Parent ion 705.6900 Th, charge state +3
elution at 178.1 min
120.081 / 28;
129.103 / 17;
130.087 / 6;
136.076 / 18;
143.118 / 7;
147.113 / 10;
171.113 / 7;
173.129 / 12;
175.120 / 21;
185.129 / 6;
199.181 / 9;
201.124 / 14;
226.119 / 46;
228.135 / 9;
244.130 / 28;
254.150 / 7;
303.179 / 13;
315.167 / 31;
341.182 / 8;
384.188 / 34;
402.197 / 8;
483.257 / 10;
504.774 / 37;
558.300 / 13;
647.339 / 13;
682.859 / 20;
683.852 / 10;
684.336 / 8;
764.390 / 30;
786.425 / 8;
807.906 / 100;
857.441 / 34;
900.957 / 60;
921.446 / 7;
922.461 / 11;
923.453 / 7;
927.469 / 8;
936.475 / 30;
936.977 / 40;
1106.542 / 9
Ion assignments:
mz,ion
175.12,y1 +R
303.18,y2 +Q
558.30,y5 +PSA
504.77,y8++ +FFR
647.34,y11++ +AVD
682.86,y12++ +A
764.39,y13++ +Y
807.91,y14++ +S
857.44,y15++ +V
900.96,y16++ +S
936.48,y17++ +A
244.13,b2 +[Carbamyl]-SL
315.17,b3 +A
402.20,b4 +S
1106.54,y9-NH3
927.47,y17-H2O++
226.12,b2-H2O
384.19,b4-H2O
483.26,b5-H2O
143.12,AV-CO internal
171.11,AV internal
185.13,LA internal
120.08,imm F
136.08,imm Y
936.98,y17++ iso1
Best candidate: [Carbamyl]-SLASVSYAAVDFFRPSAQR
Est. probability: 0.99
Modifications: carbamylation on the N-terminus | Formula: C94H143N27O29 | Calculated monoisotopic mass: 2114.0545 Da | Error: -3.0 ppm | Species: Homo sapiens | Residues the ladder does not order: S1-L2, A9-D11, F12-R14, P15-A17

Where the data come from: Sample origin: Homo sapiens. Recorded for this sample: run type: fraction series; strain: HEK293; material: cells; dose: 250 µg peptide; fraction: 05. Digestion protease: trypsin. The data were collected using HCD fragmentation.